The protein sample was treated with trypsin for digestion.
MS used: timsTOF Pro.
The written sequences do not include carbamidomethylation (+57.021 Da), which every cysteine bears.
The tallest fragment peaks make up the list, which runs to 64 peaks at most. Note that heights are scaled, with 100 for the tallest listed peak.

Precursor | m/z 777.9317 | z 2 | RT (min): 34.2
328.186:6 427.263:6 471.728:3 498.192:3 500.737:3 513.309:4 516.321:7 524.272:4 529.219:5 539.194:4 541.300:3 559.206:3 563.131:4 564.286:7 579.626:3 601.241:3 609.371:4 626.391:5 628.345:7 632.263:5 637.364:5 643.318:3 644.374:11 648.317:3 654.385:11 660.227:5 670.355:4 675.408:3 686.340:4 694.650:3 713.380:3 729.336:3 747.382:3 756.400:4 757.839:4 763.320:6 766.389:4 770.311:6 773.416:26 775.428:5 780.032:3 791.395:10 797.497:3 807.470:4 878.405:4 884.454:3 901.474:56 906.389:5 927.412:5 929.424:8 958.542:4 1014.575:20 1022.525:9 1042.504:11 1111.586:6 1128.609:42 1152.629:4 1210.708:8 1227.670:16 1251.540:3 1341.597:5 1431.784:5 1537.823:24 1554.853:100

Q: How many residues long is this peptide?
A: 13 amino acid residues.

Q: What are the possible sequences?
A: LDVVNLQEQLDLR
ID confidence: very strong, 99%

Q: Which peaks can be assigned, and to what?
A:
- 1554.853: precursor
- 901.474: y7
- 1128.609: y9
- 773.416: y6
- 1014.575: y8
- 1227.670: y10
- 644.374: y5
- 654.385: b6
- 1022.525: b9-NH3
- 516.321: y4
- 1111.586: y9-NH3
- 427.263: b4
- 328.186: b3
- 626.391: a6
- 637.364: b6-NH3
- 1152.629: b10
- 756.400: y6-NH3
- 524.272: b5-NH3
- 541.300: b5
- 884.454: y7-NH3